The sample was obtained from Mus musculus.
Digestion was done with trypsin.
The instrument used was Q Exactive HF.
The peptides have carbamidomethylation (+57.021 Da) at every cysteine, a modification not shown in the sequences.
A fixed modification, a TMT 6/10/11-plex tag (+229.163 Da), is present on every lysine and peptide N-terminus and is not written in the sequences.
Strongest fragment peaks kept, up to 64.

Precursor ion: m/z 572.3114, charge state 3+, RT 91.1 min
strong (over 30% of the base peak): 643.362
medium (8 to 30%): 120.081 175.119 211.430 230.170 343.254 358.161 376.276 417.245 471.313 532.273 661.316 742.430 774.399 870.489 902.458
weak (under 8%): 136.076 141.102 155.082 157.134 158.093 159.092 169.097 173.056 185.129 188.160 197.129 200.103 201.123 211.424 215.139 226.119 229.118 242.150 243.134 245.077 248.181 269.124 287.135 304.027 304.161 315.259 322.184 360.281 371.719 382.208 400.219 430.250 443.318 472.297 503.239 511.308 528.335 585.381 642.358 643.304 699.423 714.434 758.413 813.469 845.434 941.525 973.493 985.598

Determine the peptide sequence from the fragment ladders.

The neutral mass of the precursor (m/z 572.3114, 3+) is 1713.912 Da.

y ions in order from the C-terminus, measured from water plus a proton (19.018):
y1 175.119: +156.101 = R
y2 304.161: +129.042 = E
y3 417.245: +113.084 = L/I
y4 532.273: +115.028 = D
y5 661.316: +129.043 = E
y6 774.399: +113.083 = L/I
y7 845.434: +71.035 = A
y8 902.458: +57.024 = G
y9 973.493: +71.035 = A
Difference between MH+ and the last y ion: 741.43 = an unread stretch

Stepping through the b ions from the N-terminus, beginning from a proton (1.007):
b1 343.254: +342.247 = L/I with the terminal +229.16
b2 471.313: +128.059 = Q
b3 528.335: +57.022 = G
b4 643.362: +115.027 = D
b5 742.430: +99.068 = V
b6 813.469: +71.039 = A
b7 870.489: +57.020 = G
b8 941.525: +71.036 = A

Answer: the peptide is LQGDVAGALEDLER, with calculated mass 1713.910 Da. The masses do not tell L from I, so that choice is not read from the ladders.

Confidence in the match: 0.99
Fragment annotation:
- internal AL-CO, 157.134
- y1-NH3, 158.093
- internal GD, 173.056
- y1, 175.119
- internal AL, 185.129
- internal AGA, 200.103
- internal DL-CO, 201.123
- internal LE-CO, 215.139
- internal DL, 229.118
- cleaved tag, 230.170
- internal GAL, 242.150
- internal LE, 243.134
- internal ED, 245.077
- y2-NH3, 287.135
- y2, 304.161
- a1, 315.259
- b1, 343.254
- internal LED, 358.161
- y3-NH3, 400.219
- y3, 417.245
- a2, 443.318
- b2, 471.313
- b3-NH3, 511.308
- b3, 528.335
- y4, 532.273
- y5-H2O, 643.304
- b4, 643.362
- y5, 661.316
- a5, 714.434
- b5, 742.430
- y6, 774.399
- b6, 813.469
- y7, 845.434
- b7, 870.489
- y8, 902.458
- b8, 941.525
- y9, 973.493